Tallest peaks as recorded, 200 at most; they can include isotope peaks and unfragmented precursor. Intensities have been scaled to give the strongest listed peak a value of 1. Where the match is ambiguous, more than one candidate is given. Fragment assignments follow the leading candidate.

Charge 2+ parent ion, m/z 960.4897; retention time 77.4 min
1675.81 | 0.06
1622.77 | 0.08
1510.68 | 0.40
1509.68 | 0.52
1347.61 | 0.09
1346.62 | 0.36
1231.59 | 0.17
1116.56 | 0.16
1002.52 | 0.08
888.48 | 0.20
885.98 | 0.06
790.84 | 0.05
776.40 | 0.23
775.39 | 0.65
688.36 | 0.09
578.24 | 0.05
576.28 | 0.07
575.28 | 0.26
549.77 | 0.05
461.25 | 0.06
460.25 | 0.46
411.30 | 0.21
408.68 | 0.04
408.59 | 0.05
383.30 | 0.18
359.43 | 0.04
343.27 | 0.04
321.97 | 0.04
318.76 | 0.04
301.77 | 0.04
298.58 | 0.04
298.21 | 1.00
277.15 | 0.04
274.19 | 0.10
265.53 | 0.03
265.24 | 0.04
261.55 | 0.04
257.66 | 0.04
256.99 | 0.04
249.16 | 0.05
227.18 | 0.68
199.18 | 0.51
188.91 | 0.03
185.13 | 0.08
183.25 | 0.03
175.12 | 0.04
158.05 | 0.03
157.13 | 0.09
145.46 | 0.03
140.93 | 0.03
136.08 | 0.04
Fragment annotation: 175.12 (y1) | 274.19 (y2) | 460.25 (y4) | 575.28 (y5) | 688.36 (y6) | 775.39 (y7) | 888.48 (y8) | 1002.52 (y9) | 1116.56 (y10) | 1231.59 (y11) | 1346.62 (y12) | 1509.68 (y13) | 1622.77 (y14) | 227.18 (b2) | 298.21 (b3) | 411.30 (b4) | 199.18 (a2) | 383.30 (a4) | 157.13 (internal IA-CO) | 185.13 (internal IA) | 249.16 (internal IY-CO) | 277.15 (internal IY) | 136.08 (imm. Y) | 576.28 (y5 isotope) | 776.40 (y7 isotope) | 1510.68 (y13 isotope)
Likeliest peptide: LIAIYDDNNISIDGEVR (prob. 99%)
PTMs: none
Monoisotopic mass: 1918.9636 Da
Precursor mass error: +0.6 ppm
Protein's organism: Candidatus Thiodictyon
Precursor neutral mass: 1918.965 Da
Residues the ladder does not order: G14-E15

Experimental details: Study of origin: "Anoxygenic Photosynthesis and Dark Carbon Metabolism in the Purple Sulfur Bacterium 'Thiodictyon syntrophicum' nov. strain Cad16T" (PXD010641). Organism of origin: Candidatus Thiodictyon syntrophicum str. Cad16. Experimental condition: strain: Cad16T; genome: GCA_002813775.1; material: cells from in situ dialysis bag culture; medium: autotrophic Pfennig's medium II; setting: Lake Cadagno chemocline, in situ. Digest: trypsin. How were the spectra acquired? On Q Exactive, using HCD.